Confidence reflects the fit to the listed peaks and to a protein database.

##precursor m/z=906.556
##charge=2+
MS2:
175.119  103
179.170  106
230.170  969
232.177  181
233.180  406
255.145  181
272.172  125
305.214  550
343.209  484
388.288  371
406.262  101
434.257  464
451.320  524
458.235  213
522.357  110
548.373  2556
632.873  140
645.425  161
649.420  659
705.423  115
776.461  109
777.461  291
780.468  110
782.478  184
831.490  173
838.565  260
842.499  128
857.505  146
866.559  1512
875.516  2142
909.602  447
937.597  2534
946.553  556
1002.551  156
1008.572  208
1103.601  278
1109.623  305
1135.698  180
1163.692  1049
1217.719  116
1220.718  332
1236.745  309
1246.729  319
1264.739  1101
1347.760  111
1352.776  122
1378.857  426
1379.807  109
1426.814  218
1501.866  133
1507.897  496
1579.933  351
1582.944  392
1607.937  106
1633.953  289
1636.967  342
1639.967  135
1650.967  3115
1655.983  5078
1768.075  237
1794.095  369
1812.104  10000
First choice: (+304.21)-EK(+304.21)APETPK(+304.21) (99%)
Mods: a TMTpro tag on the N-terminus, a TMTpro tag on K2 and a TMTpro tag on K8
Chemical formula: C63[13C]21H141N13[15N]6O23
Calculated mass: 1811.0974 Da
Matched intensity: 60%
Cleavages seen: 6 of 7
Protein match: Nucleophosmin (NPM1, A0A9F2WFV9)
Protein's organism: Python bivittatus
Precursor neutral mass: 1811.097 Da
Fragment ions:
451.320 y1
548.373 y2
649.420 y3
875.516 y5
946.553 y6
1378.857 y7
434.257 b1
866.559 b2
937.597 b3
1163.692 b5
1264.739 b6
632.873 b6²⁺
857.505 y5-H2O
1246.729 b6-H2O
406.262 a1
838.565 a2
909.602 a3
1135.698 a5
1236.745 a6
1812.104 precursor
305.214 intact tag

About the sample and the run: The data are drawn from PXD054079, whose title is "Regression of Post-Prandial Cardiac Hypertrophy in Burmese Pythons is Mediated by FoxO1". Sample origin: Python bivittatus. Sample details: material: heart ventricle tissue; mixed: pooled feeding timepoints (TMT multiplex). Digested with trypsin. Instrument: Q Exactive HF-X. Charge deconvolution was applied to those fragments whose charge was readable.